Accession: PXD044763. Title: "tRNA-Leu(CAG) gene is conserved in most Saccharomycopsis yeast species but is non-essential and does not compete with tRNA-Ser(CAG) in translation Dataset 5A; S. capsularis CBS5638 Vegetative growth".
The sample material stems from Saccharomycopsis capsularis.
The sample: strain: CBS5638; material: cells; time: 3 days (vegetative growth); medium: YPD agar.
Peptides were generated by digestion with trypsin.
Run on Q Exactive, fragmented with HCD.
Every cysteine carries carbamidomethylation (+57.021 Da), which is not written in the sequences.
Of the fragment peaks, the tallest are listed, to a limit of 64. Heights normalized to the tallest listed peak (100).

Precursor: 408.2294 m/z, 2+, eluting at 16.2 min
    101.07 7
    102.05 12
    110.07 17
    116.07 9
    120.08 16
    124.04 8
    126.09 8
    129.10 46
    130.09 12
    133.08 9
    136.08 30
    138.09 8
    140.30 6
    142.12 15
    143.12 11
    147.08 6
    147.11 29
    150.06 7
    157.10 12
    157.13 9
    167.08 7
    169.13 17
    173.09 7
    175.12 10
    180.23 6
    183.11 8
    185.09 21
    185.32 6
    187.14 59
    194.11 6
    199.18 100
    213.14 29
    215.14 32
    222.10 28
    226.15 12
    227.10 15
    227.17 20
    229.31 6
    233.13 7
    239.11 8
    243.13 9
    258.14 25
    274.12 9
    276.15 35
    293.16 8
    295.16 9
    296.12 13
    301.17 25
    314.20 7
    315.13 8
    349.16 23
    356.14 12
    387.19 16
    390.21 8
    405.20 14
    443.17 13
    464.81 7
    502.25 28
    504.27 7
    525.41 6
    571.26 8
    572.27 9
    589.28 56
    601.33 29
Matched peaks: 102.05 = Imm-E | 129.10 = y1-H2O | 130.09 = y1-NH3 | 147.11 = y1 | 199.18 = a2 | 227.17 = b2 | 258.14 = y2-H2O | 276.15 = y2 | 356.14 = int. PEE | 387.19 = y3-H2O | 405.20 = y3 | 443.17 = int. SPEE | 502.25 = y4 | 571.26 = y5-H2O | 589.28 = y5
Likeliest peptide: LLSPEEK
Conf.: 95%
Also possible: -
PTMs: none
Calculated monoisotopic mass: 814.4436 Da
Explained intensity: 40%
Backbone bonds with an ion: 5 of 6
Order taken from the database: none